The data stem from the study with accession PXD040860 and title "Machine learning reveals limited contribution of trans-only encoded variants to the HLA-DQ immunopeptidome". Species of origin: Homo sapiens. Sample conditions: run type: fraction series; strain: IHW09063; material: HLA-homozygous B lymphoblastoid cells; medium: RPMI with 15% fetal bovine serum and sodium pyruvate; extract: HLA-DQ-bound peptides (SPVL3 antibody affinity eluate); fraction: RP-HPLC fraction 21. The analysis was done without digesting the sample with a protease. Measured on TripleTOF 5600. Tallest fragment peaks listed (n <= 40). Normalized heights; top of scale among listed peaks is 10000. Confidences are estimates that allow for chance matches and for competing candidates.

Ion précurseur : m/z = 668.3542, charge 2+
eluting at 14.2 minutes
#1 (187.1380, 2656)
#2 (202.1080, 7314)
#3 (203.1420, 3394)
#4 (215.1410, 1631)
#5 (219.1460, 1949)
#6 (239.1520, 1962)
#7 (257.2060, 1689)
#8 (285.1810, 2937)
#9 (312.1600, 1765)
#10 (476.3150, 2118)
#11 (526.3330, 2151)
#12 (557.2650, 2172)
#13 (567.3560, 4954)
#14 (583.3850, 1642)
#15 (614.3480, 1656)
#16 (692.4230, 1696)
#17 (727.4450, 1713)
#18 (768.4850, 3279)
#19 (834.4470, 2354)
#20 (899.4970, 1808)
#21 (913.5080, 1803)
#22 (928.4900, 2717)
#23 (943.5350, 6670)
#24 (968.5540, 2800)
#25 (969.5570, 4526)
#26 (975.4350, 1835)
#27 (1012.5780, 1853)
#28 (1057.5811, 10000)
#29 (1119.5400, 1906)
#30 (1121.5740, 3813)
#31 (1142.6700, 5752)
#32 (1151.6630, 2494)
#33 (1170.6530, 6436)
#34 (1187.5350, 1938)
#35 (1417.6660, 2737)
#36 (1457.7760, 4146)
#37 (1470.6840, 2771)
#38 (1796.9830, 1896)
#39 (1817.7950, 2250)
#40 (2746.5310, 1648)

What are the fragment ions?
1121.5740: y10
215.1410: b2
583.3850: b5
727.4450: b7
943.5350: b9
1057.5811: b10
1170.6530: b11
187.1380: a2
1142.6700: a11

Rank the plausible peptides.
{"TIVLRGSTDNLM[Oxidation]": "confident"}

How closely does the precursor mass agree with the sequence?
Computed m/z 668.3505, giving +5.6 ppm error.

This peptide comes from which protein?
T-complex protein 1 subunit theta (CCT8, P50990), residues 374 to 385.

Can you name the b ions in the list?
b2, b5, b7, b9, b10 and b11.